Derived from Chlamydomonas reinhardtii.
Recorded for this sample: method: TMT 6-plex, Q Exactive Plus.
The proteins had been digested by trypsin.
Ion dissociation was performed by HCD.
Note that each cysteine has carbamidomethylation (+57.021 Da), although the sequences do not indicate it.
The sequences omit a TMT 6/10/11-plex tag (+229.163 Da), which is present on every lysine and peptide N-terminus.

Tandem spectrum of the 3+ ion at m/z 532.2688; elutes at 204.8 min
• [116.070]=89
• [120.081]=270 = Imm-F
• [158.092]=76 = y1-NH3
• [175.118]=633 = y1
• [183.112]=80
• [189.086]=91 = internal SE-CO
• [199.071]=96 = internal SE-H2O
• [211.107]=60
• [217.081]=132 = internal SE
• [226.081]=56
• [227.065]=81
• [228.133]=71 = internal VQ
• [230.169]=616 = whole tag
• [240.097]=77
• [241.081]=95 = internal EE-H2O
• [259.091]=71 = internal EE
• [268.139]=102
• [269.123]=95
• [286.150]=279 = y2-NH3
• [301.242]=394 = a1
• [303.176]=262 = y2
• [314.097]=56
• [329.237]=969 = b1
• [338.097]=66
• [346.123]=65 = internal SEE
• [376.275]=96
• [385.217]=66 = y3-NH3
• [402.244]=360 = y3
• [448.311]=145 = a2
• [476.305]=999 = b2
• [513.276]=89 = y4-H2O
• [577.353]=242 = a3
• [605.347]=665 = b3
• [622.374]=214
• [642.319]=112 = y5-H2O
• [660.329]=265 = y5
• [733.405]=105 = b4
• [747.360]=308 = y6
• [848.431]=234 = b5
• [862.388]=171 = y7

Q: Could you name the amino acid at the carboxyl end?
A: Arginine, written R.

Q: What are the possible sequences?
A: VFEQDSEEVQR
Estimated probability: 0.99

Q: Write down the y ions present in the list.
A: y1, y2, y3, y5, y6 and y7.

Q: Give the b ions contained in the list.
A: b1, b2, b3, b4 and b5.

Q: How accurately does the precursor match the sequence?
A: Expected m/z 532.2685; deviation +0.5 ppm.

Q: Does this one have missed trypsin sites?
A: There are none.